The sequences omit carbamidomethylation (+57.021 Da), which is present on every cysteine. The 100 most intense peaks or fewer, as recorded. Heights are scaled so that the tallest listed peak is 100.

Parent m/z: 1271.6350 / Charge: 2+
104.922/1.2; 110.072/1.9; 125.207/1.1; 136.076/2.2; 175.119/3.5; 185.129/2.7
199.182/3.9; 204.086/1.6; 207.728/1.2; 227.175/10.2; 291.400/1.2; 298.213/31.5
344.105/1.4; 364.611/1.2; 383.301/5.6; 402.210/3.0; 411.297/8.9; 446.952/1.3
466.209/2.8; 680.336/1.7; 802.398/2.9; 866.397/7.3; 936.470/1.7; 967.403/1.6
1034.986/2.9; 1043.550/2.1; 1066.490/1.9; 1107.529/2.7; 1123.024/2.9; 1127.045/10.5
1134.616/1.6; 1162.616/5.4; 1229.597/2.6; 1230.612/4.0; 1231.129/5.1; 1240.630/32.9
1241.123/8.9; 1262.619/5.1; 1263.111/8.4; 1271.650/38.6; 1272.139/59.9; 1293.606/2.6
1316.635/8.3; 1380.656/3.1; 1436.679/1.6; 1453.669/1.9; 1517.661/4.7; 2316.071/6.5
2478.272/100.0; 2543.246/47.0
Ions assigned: 110.072 [imm(H)], 175.119 [y1], 199.182 [a2], 227.175 [b2], 298.213 [b3], 383.301 [a4], 402.210 [y4-CH4SO], 411.297 [b4], 466.209 [y4], 680.336 [y6], 802.398 [y8-CH4SO], 866.397 [y8], 1043.550 [y10-CH4SO], 1066.490 [y20^2+], 1107.529 [y10], 1123.024 [y21^2+], 1162.616 [b11], 1262.619 [precursor-H2O^2+], 1263.111 [precursor-H2O^2+ isotope], 1293.606 [y12], 1316.635 [y13-CH4SO], 1380.656 [y13], 2316.071 [y22]
Candidate sequences: {"LIALLAN[Ammonia-loss]GEFHSGEQLGETLGM[Oxidation]SR": "very low"}

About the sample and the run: Organism of origin: Trypanosoma brucei. Sample details: material: cells; time: bloodstream form. Peptides were produced with trypsin as the protease. Recorded on Q Exactive. Note that fragments of known charge are reported as if singly charged.